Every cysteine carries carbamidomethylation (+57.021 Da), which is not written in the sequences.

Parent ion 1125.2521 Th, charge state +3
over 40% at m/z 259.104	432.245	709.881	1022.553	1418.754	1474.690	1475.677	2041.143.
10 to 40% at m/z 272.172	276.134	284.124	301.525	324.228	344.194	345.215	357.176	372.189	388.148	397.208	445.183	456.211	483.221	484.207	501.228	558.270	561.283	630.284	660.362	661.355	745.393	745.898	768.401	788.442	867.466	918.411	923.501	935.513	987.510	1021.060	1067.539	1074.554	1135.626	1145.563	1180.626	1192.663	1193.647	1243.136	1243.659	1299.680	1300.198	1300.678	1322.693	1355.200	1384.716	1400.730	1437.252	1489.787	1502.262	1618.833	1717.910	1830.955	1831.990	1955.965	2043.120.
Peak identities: y13 at 1418.754, b3 at 259.104, y13^2 at 709.881, y9 at 1022.553, y19 at 2041.143, y4 at 432.245, y14 at 1489.787, a4 at 344.194, y15 at 1618.833, b4 at 372.189, y6 at 660.362, y3 at 345.215, b5 at 501.228, y5 at 561.283, b5-17 at 484.207, y16 at 1717.910, y11 at 1192.663, b5-18 at 483.221, y23^2 at 1243.136, int(PEG) at 284.124, y26^2 at 1437.252, y14^2 isotope at 745.898, y14^2 at 745.393, y25-17^2 at 1355.200, y7 at 788.442, int(GYSH) at 445.183, y17 at 1830.955, int(NLE) at 357.176, b18 at 1955.965, b6-18 at 630.284, y13-18 at 1400.730, y12^2 at 661.355, int(PIL) at 324.228, y8 at 935.513, int(VEAP) at 397.208, y19^2 at 1021.060, y24^2 at 1299.680, y10 at 1135.626, int(FQ) at 276.134
Proposed sequence: GSNLEFQLGYSHPILVEAPEGISFKVESPTK
Confidence in the match: very strong, 99%
Modifications: none
Calculated monoisotopic mass: 3372.7242 Da
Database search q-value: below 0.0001
Residues whose order the peaks leave open: G1-N3, F6-Q7, G9-H12, P13-I14, P29-K31

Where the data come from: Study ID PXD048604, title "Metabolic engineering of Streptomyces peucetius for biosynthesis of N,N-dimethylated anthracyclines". This one is from Streptomyces peucetius subsp. caesius. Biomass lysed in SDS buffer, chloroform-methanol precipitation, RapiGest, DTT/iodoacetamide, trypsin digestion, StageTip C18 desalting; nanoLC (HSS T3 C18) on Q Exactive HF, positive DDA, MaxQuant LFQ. For digestion, trypsin was used. Instrument: Q Exactive HF; fragmentation: HCD.